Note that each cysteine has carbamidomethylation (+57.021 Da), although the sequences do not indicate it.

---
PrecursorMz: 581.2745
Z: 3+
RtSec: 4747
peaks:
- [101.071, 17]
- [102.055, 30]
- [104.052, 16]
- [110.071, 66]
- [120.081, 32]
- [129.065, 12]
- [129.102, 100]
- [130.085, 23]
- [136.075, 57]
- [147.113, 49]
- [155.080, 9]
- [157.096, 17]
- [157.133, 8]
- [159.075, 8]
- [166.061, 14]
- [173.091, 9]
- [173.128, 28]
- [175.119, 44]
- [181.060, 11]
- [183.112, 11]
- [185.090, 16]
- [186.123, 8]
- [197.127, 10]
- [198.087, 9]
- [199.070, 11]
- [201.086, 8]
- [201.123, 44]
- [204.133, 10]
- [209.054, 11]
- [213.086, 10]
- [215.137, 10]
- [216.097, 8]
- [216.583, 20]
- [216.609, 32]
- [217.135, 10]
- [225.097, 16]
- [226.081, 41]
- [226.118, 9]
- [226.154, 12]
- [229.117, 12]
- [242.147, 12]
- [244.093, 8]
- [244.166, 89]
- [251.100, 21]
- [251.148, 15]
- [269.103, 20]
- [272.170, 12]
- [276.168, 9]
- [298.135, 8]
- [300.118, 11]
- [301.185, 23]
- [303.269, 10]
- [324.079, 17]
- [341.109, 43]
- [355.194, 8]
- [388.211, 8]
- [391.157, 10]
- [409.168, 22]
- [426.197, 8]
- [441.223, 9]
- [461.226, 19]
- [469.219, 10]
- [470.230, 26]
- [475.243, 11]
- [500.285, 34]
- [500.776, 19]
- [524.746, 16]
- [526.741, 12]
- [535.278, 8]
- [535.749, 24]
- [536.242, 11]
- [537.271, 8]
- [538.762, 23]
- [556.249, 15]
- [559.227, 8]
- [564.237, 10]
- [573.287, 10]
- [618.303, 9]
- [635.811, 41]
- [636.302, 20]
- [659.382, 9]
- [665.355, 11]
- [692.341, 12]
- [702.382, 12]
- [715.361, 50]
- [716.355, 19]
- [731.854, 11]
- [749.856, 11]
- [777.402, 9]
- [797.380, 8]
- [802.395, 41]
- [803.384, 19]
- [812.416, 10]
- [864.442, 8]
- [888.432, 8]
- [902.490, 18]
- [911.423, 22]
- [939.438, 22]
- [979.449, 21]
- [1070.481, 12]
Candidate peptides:
#1 ENDLSIMHSPSASEPK 0.99
PTMs: none; Molecular formula: C72H116N20O28S; Precursor error: +1.6 ppm; Backbone bonds with an ion: 11 of 15; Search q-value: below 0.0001; Organism: Homo sapiens; Neutral mass: 1740.802 Da
Assigned peaks: 147.113 (y1); 244.166 (y2); 618.303 (y6); 715.361 (y7); 802.395 (y8); 939.438 (y9); 470.230 (y9^2); 1070.481 (y10); 535.749 (y10^2); 635.811 (y12^2); 692.341 (y13^2); 749.856 (y14^2); 244.093 (b2); 559.227 (b5); 129.102 (y1-H2O); 130.085 (y1-NH3); 226.154 (y2-H2O); 355.194 (y3-H2O); 461.226 (y9-H2O^2); 526.741 (y10-H2O^2); 226.081 (b2-H2O); 341.109 (b3-H2O); 102.055 (a1); 216.097 (a2); 469.219 (internal-SIMH); 104.052 (Imm-M); 110.071 (Imm-H)

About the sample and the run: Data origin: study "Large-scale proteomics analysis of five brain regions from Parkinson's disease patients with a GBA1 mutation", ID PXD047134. Taxon: Homo sapiens. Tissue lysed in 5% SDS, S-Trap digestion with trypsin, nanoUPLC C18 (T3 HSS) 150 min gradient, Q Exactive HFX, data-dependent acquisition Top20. Enzyme used for proteolysis: trypsin. The fragments were produced by HCD.